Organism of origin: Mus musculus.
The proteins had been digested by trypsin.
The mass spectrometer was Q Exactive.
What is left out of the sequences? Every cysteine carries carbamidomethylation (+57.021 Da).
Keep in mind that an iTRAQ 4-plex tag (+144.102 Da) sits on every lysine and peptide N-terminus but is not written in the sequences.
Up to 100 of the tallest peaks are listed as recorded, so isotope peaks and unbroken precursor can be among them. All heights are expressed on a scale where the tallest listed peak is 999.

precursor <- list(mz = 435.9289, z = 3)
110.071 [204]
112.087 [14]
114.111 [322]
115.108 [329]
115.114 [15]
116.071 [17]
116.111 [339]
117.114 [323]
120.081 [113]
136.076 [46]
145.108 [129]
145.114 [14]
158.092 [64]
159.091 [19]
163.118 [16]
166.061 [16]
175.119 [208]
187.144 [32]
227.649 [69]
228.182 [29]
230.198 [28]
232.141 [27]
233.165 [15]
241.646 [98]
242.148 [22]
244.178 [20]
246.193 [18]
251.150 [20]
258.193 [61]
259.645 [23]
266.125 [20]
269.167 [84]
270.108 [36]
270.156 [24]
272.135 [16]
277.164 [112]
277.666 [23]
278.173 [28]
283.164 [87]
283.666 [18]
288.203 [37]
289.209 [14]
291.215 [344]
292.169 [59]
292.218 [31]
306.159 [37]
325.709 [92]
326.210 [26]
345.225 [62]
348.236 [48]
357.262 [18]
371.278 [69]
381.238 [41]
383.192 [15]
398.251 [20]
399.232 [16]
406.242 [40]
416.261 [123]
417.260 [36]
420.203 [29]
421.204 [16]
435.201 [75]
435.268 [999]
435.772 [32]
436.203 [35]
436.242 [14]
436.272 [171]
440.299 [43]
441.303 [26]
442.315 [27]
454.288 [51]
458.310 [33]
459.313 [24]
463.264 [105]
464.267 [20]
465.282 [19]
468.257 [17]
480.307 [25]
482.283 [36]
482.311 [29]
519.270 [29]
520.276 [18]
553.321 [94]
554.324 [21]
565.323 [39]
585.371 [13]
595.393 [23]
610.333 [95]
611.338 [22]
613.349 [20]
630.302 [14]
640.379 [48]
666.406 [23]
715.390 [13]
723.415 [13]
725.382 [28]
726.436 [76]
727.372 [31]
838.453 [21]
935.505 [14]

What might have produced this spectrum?
* LLPGDIHQIR (prob. 99%)

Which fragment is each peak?
ion	m/z
immonium H	110.07
immonium R-NH3	112.09
tag reporter	114.11
tag reporter	115.11
tag reporter	115.11
tag reporter	116.11
tag reporter	117.11
whole tag	145.11
y1-NH3	158.09
y1	175.12
a1	230.20
b1	258.19
internal PGD	270.11
y4++	277.16
y4++ isotope	277.67
y2	288.20
y2 isotope	289.21
b2	371.28
internal LPGD	383.19
y3-H2O	398.25
y3-NH3	399.23
y3	416.26
y3 isotope	417.26
y8++	468.26
y4	553.32
y4 isotope	554.32
b5	640.38
y5	666.41
y7	838.45
y8	935.51

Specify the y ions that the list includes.
y1, y2, y3, y4, y5, y7 and y8.

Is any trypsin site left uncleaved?
Missed cleavages: none.